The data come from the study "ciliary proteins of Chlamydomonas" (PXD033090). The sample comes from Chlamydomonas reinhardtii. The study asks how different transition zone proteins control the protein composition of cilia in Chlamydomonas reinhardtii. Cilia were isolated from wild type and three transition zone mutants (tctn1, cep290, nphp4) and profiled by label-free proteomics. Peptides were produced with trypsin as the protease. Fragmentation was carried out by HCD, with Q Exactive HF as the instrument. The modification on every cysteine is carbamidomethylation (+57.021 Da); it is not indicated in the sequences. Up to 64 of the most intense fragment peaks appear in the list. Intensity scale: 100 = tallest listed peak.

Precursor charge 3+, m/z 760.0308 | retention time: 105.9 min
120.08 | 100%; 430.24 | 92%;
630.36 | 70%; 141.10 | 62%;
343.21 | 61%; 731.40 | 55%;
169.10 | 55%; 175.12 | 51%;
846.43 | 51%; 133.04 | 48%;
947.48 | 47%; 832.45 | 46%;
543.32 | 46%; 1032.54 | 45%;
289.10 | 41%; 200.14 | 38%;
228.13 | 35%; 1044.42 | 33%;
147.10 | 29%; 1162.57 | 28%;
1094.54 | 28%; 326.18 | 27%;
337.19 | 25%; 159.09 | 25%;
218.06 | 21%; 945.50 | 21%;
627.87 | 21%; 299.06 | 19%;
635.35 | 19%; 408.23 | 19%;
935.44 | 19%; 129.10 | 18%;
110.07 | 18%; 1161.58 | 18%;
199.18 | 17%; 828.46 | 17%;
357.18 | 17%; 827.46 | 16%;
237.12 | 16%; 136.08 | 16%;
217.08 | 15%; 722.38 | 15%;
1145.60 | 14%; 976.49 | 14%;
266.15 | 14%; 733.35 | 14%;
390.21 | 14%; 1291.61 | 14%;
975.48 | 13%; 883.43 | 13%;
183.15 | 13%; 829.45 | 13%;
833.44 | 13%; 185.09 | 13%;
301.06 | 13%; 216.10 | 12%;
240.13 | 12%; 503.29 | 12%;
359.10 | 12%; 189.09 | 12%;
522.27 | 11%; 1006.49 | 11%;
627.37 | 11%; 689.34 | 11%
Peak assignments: 175.12 y(1) +R, 343.21 y(3) +PA, 430.24 y(4) +S, 543.32 y(5) +L, 630.36 y(6) +S, 731.40 y(7) +T, 832.45 y(8) +T, 947.48 y(9) +D, 1094.54 y(10) +F, 169.10 b(2) +AP, 266.15 b(3) +P, 337.19 b(4) +A, 408.23 b(5) +A, 522.27 b(6) +N, 635.35 b(7) +L, 722.38 b(8) +S, 326.18 y(3)-NH3, 1006.49 b(12)-H2O, 141.10 a(2), 185.09 int. SP, 189.09 int. TS, 200.14 int. NL-CO, 216.10 int. GTG, 217.08 int. DT, 228.13 int. NL, 240.13 int. PAA, 120.08 imm F, 133.04 imm C(cam)
Likeliest peptide: APPAANLSGTGSCFDTTSLSPAR (99%)
Mods: only the fixed ones
Elemental formula: C95H152N28O35S
Error: +0.4 ppm
Share of listed intensity explained: 60%
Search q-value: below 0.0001
Measured neutral mass: 2277.071 Da
Order not shown by the fragments: A1-P2, G9-C13, P21-A22